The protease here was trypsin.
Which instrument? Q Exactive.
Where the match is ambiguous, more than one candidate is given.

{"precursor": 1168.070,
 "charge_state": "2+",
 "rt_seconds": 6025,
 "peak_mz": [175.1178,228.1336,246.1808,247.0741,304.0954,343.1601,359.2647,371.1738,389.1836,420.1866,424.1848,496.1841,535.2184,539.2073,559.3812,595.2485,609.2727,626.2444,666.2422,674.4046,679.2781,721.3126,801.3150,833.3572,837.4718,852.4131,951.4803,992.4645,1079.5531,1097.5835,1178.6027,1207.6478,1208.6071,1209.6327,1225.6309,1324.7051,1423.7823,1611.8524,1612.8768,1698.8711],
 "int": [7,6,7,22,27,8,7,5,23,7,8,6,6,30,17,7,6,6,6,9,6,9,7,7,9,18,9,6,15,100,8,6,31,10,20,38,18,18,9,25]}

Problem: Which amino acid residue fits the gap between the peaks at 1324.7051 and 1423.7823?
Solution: A residue mass of 99.0684, that of valine (V), matches the observed gap of 99.0772.

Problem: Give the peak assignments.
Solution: y2 at 246.18; y3 at 359.26; y5 at 559.38; y6 at 674.40; y7 at 837.47; y9 at 1097.58; y10 at 1225.63; y11 at 1324.71; y12 at 1423.78; y14 at 1611.85; y15 at 1698.87; b2 at 247.07; b3 at 304.10; y10-NH3 at 1208.61; y17-NH3++ at 951.48; internal VQ at 228.13; internal DGIG at 343.16; internal QPY at 389.18; internal PYY at 424.18; internal PYYDS at 626.24

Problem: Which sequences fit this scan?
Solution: MDGIGYSGMVVQPYYDSLLVK
P(correct): 0.99

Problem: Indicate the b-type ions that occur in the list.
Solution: b2 and b3.

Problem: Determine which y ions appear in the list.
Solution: y2, y3, y5, y6, y7, y9, y10, y11, y12, y14 and y15.